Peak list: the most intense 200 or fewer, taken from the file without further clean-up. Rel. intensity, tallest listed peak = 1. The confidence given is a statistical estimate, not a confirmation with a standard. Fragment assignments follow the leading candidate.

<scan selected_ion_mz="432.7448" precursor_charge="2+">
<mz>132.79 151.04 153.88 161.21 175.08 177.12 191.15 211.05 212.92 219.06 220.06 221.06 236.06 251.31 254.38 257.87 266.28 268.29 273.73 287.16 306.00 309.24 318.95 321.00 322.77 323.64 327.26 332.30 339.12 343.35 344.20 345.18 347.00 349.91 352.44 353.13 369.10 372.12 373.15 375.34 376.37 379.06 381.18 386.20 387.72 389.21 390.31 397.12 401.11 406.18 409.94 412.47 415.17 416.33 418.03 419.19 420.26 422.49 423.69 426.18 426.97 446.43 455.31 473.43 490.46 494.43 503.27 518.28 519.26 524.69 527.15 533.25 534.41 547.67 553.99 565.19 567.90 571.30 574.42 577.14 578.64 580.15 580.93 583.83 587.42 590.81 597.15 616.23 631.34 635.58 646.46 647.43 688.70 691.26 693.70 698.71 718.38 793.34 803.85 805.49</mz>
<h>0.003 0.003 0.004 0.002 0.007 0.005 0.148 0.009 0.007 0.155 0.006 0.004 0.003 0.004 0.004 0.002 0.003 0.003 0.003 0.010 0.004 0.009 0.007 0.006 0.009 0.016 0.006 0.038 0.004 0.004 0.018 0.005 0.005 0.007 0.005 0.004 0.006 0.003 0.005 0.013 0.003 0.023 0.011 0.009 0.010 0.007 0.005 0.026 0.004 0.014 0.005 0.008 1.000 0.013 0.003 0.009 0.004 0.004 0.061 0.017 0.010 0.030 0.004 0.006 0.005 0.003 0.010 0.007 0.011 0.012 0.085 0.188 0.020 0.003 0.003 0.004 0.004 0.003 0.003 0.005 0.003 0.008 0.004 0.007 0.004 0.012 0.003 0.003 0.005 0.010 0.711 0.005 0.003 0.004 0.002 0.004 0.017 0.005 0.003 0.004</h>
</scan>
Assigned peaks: [(191.15, "a2"), (219.06, "b2"), (332.30, "b3"), (397.12, "y7^2"), (423.69, "precursor-18^2"), (446.43, "y4"), (533.25, "y5"), (534.41, "y5+i"), (646.46, "y6"), (647.43, "y6+i")]
Interpretation: AFLSAVEK
Estimated confidence: very high
Mods: none; Elemental formula: C40H65N9O12; Explained intensity: 46%; Bonds covered: 4 of 7; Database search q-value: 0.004

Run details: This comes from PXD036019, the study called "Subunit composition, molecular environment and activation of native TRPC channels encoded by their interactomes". Species in the dataset: Mus musculus and Rattus norvegicus. Brain plasma membrane-enriched fractions solubilised in ComplexioLyte CL-47 or CL-91; anti-TRPC antibody affinity purification on Dynabeads; SDS-PAGE, lanes split at 50 kDa, in-gel tryptic digest; nanoLC C18, positive-mode DDA on LTQ Orbitrap XL or Q Exactive HF-X. Conditions of this sample: material: brain plasma membrane-enriched fraction; genotype: wild type; extract: solubilised in ComplexioLyte CL-47. The digestion used trypsin. The fragment scans are low resolution (about ±0.5 m/z).